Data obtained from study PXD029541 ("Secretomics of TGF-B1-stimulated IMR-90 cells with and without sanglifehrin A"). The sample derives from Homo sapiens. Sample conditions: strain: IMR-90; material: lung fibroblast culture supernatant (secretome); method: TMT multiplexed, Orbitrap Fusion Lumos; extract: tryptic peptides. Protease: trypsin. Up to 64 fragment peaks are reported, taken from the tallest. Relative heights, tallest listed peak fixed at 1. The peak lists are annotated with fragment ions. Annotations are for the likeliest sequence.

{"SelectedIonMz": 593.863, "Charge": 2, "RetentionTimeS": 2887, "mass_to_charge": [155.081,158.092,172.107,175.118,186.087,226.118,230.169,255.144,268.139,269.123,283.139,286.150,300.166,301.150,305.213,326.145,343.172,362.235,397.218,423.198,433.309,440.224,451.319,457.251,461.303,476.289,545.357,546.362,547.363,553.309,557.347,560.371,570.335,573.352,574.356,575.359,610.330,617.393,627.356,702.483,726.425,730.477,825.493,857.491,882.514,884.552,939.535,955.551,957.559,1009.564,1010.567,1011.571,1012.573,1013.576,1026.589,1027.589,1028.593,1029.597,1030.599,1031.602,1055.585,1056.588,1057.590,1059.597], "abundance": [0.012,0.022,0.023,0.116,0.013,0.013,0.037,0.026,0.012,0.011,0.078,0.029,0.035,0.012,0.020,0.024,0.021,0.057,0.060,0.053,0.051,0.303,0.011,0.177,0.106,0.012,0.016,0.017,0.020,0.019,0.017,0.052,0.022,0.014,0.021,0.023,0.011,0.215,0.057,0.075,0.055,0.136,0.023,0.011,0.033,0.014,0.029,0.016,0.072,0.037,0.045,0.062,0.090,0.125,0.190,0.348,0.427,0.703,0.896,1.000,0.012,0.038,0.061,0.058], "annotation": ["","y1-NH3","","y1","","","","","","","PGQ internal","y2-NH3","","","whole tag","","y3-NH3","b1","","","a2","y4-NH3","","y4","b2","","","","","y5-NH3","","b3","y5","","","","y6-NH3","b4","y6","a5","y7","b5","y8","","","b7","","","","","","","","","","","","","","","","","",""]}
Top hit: [TMTpro]-GVVGLPGQR (99%)
Theoretical neutral mass: 1185.7154 Da
Explained intensity: 26%
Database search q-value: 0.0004
From protein: Collagen alpha-1(I) chain (COL1A1, P02452)
Location: 959-967
Taxon: Homo sapiens
Observed mass: 1185.711 Da